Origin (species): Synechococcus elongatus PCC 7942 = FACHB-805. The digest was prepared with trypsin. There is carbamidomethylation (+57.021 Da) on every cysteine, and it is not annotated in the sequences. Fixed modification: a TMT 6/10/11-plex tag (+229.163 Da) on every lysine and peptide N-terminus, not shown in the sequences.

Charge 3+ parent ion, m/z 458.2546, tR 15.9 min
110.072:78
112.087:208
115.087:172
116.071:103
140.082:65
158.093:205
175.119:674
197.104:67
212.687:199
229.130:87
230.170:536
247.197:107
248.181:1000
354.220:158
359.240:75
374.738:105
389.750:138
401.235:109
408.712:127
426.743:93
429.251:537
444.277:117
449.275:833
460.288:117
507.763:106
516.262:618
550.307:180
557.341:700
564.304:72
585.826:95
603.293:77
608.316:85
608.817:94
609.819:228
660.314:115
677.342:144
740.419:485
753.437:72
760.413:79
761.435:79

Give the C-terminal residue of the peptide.
Arginine (R).

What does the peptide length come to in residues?
The peptide is 12 residues long.

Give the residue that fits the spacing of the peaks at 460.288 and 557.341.
The step is 97.053; proline (P) has residue mass 97.053 and matches it.

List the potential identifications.
GGGDSGRPTLAR - 99%

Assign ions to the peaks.
* 557.341 = y5
* 175.119 = y1
* 516.262 = b4
* 429.251 = y8^2
* 230.170 = whole tag
* 112.087 = Imm-R-NH3
* 158.093 = y1-NH3
* 408.712 = b7^2
* 460.288 = y4
* 660.314 = b6
* 401.235 = b3
* 507.763 = b9^2
* 229.130 = y2-NH3
* 603.293 = b5
* 359.240 = y3
* 753.437 = y7-NH3
* 564.304 = b10^2